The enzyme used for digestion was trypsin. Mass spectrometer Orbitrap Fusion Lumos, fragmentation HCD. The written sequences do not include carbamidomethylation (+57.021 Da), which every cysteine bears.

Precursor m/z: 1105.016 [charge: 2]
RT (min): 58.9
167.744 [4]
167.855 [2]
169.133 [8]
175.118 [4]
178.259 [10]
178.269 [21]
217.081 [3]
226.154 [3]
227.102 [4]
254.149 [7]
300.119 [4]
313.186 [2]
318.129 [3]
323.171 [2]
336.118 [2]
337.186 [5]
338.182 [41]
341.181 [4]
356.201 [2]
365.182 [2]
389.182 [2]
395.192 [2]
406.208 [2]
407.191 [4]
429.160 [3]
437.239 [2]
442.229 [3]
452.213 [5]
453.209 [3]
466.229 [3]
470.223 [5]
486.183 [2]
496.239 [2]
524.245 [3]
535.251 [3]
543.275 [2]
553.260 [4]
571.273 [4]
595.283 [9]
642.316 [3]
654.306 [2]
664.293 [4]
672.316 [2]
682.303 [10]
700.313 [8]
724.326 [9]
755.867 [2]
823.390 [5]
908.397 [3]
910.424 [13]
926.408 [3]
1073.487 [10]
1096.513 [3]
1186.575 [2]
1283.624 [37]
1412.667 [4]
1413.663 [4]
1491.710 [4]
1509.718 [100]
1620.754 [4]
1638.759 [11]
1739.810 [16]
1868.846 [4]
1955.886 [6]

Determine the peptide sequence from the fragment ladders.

Precursor record: m/z 1105.016 | charge 2+ | neutral mass 2208.017 Da.

y series from the C-terminal end, starting value H2O + H+ (19.018):
y1 175.118: +156.100 = R
y2 338.182: +163.064 = Y
y3 453.209: +115.027 = D
y4 524.245: +71.036 = A
y5 595.283: +71.038 = A
y6 724.326: +129.043 = E
y7 823.390: +99.064 = V
y8 910.424: +87.034 = S
y9 1073.487: +163.063 = Y
y10 1186.575: +113.088 = L/I
y11 1283.624: +97.049 = P
y12 1412.667: +129.043 = E
y13 1509.718: +97.051 = P
y14 1638.759: +129.041 = E
y15 1739.810: +101.051 = T
y16 1868.846: +129.036 = E
y17 1955.886: +87.040 = S
Difference between MH+ and the last y ion: 253.14 = a gap that fits P + R (order open)

We read the b series from the N-terminus, starting from a proton (1.007):
b 254.149: +253.142 = a gap that fits P + R (order open)
b 341.181: +87.032 = S
b 470.223: +129.042 = E
b 571.273: +101.050 = T
b 700.313: +129.040 = E
b 926.408: +226.095 = a gap that fits E + P (order open)

Putting the steps together: {253.142}SETEPEPLYSVEAADYR. This is not a full sequence. Any L could be I.

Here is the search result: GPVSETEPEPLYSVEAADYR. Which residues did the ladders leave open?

GPV weighs 253.143, for the gap of 253.142.
Calculated mass 2208.022 Da; observed 2208.017 Da.

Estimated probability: 0.99
Fragment ions: y1 at 175.118, internal-SE at 217.081, a3 at 226.154, internal-EP at 227.102, b3 at 254.149, internal-SET-H2O at 300.119, a4 at 313.186, internal-SET at 318.129, b4-H2O at 323.171, y2 at 338.182, b4 at 341.181, internal-PEPL at 437.239, a5 at 442.229, b5-H2O at 452.213, y3 at 453.209, b5 at 470.223, y4 at 524.245, a6 at 543.275, b6-H2O at 553.260, b6 at 571.273, y5 at 595.283, y11^2+ at 642.316, a7 at 672.316, b7-H2O at 682.303, b7 at 700.313, y6 at 724.326, y7 at 823.390, b9-H2O at 908.397, y8 at 910.424, b9 at 926.408, y9 at 1073.487, y10 at 1186.575, y11 at 1283.624, y12 at 1412.667, y12 isotope at 1413.663, y13-H2O at 1491.710, y13 at 1509.718, y14-H2O at 1620.754, y14 at 1638.759, y15 at 1739.810, y16 at 1868.846, y17 at 1955.886